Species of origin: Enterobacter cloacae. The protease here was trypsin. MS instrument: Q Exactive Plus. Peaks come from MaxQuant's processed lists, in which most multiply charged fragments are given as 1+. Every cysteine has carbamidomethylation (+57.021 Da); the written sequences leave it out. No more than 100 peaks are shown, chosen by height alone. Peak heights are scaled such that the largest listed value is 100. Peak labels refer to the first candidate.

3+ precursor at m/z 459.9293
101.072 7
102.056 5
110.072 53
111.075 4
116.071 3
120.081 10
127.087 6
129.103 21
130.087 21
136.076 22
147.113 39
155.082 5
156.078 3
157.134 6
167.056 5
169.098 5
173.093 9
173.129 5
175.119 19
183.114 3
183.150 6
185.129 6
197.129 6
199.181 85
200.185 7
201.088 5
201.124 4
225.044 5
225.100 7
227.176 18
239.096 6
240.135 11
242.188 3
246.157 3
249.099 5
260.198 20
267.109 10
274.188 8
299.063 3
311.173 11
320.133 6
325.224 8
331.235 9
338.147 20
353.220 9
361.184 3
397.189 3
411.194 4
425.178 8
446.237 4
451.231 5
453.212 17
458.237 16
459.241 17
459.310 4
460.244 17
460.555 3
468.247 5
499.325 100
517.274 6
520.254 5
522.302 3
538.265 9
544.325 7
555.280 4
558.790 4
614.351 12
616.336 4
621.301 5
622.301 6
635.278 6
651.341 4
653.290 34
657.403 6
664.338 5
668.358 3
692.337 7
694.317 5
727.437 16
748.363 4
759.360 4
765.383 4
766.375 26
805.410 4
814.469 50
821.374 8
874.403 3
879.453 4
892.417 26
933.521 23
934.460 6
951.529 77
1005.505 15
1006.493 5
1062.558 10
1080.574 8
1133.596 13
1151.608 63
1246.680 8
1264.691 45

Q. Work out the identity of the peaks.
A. 102.056 -> imm E, 110.072 -> imm H, 111.075 -> imm H M+1, 129.103 -> y(1)-H2O, 130.087 -> y(1)-NH3, 147.113 -> y(1), 157.134 -> int. LA-CO, 169.098 -> int. PA, 173.093 -> int. AE-CO, 173.129 -> int. SL-CO, 183.114 -> int. SL-H2O, 185.129 -> int. LA, 199.181 -> a(2), 200.185 -> a(2) M+1, 201.088 -> int. AE, 201.124 -> int. SL, 225.100 -> int. HS, 227.176 -> b(2), 240.135 -> int. PAA, 242.188 -> y(2)-H2O, 249.099 -> int. EH-H2O, 260.198 -> y(2), 267.109 -> int. EH, 331.235 -> y(3), 338.147 -> int. AEH, 353.220 -> int. PAAI, 425.178 -> int. AEHS, 451.231 -> int. LAEH, 453.212 -> int. HSLD, 499.325 -> y(5), 614.351 -> y(6), 616.336 -> b(12)(2+), 651.341 -> b(6), 727.437 -> y(7), 814.469 -> y(8), 879.453 -> b(8), 933.521 -> y(9)-H2O, 951.529 -> y(9), 1062.558 -> y(10)-H2O, 1080.574 -> y(10), 1133.596 -> y(11)-H2O, 1151.608 -> y(11), 1246.680 -> y(12)-H2O, 1264.691 -> y(12)

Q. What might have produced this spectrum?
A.
1. LLAEHSLDPAAIK (99%)

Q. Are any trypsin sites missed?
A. None.

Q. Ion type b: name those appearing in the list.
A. b2, b6, b8 and b12.

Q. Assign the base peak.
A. The ion at m/z 499.325 is y(5), corresponding to the last 5 residues (PAAIK), charge 1+.

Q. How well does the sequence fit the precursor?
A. Using the theoretical m/z of 459.9294, one obtains an error of -0.2 ppm.